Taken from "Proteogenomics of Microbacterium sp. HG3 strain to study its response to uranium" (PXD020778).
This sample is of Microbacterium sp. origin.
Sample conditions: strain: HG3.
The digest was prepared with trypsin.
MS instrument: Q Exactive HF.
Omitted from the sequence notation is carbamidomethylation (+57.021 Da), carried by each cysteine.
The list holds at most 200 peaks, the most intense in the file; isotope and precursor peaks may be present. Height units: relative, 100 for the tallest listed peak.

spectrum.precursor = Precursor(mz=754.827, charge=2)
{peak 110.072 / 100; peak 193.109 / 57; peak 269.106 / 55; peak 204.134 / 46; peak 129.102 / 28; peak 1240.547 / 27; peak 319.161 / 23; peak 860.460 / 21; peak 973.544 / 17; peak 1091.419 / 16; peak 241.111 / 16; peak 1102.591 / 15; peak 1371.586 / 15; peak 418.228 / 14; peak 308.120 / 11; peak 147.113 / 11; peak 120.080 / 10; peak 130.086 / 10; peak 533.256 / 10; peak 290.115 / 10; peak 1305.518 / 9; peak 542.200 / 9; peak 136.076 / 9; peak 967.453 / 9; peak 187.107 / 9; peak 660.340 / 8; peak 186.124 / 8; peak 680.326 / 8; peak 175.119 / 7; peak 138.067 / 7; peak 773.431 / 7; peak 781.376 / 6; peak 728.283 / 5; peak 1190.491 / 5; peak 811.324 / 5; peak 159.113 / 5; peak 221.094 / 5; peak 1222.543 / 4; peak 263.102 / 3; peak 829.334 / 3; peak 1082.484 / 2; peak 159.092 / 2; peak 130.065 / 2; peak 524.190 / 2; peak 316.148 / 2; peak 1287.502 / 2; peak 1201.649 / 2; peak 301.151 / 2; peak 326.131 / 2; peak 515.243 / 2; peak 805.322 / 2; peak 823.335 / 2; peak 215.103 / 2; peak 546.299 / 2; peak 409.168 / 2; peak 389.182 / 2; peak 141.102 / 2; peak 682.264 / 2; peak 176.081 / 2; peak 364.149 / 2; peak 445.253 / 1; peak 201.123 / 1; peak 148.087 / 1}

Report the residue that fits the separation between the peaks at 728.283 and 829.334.
Delta = 101.051; match: threonine (T) (residue mass 101.048).

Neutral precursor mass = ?
In daltons, 1507.639, from (m/z − 1.00728) × 2.

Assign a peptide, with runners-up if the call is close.
  HMGTDWTFDVDGK	secure

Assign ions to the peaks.
147.113	y1
204.134	y2
319.161	y3
418.228	y4
533.256	y5
680.326	y6
781.376	y7
967.453	y8
1082.484	y9
1240.547	y11
1371.586	y12
269.106	b2
326.131	b3
542.200	b5
728.283	b6
829.334	b7
1091.419	b9
1190.491	b10
1305.518	b11
129.102	y1-H2O
130.086	y1-NH3
186.124	y2-H2O
187.107	y2-NH3
301.151	y3-H2O
515.243	y5-H2O
1222.543	y11-H2O
308.120	b3-H2O
409.168	b4-H2O
524.190	b5-H2O
811.324	b7-H2O
1287.502	b11-H2O
241.111	a2
215.103	int(DV)
263.102	int(FD)
290.115	int(MGT)
364.149	int(TFD)
110.072	immonium H
120.080	immonium F
159.092	immonium W
Probably co-isolated: GYSVELSLNTAAQR/2 at m/z 754.89, with y1 175.119, b2 221.094, y4 445.253, y5 546.299, y6 660.340, y8 860.460, y9 973.544, y10 1102.591, y11 1201.649